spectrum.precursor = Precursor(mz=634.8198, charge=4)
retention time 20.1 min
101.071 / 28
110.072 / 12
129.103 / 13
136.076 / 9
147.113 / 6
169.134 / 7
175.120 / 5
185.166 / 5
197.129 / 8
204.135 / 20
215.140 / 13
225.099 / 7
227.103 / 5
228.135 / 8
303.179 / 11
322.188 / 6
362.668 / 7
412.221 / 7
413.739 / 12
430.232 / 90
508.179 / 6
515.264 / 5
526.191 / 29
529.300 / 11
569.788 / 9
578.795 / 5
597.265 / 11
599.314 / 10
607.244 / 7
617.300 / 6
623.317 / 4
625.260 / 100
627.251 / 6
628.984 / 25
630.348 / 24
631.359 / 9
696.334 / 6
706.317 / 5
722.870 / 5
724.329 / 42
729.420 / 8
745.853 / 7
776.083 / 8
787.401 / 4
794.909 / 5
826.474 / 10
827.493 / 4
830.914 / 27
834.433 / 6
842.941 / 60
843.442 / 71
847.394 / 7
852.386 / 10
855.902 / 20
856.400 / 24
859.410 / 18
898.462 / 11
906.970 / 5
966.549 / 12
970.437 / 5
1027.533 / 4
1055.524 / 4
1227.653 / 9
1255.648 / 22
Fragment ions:
147.113	y1 +K
204.135	y2 +G
430.232	y4 +PE
529.300	y5 +V
630.348	y6 +T
729.420	y7 +V
826.474	y8 +P
413.739	y8++
842.941	y16++
906.970	y17++ +Q
578.795	y22++++
225.099	b2 +HS
526.191	b5 +EGD
625.260	b6 +V
724.329	b7 +V
362.668	b7++
852.386	b8 +Q
745.853	b14++
855.902	b16++ +YG
129.103	y1-H2O
412.221	y4-H2O
515.264	y10-NH3++
834.433	y16-NH3++
898.462	y17-NH3++
508.179	b5-H2O
607.244	b6-H2O
706.317	b7-H2O
597.265	a6
696.334	a7
169.134	int PV-CO
197.129	int PV
227.103	int PE
228.135	int VQ
101.071	immonium Q
110.072	immonium H
136.076	immonium Y
843.442	y16++ M+1
856.400	b16++ M+1
Plausible peptides:
1) HSEGDVVQPGVRDNYGPVTVPEGK: 99%
Mods: none; Molecular formula: C109H170N32O38; Precursor mass error: +5.8 ppm; Protein match: Signal peptidase I (lepB, Q72E75); Observed mass: 2535.250 Da; Residues whose order the peaks leave open: H1-S2, E3-D5, P9-N14, Y15-G16, P21-E22

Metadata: The study's record names Nitratidesulfovibrio vulgaris str. Hildenborough and Methanococcus maripaludis S2. Experimental condition: material: whole cells; medium: CCMA medium, anaerobic, 37 °C; time: stationary phase. Proteolysis was carried out with trypsin. Instrument: Orbitrap Exploris 480, HCD.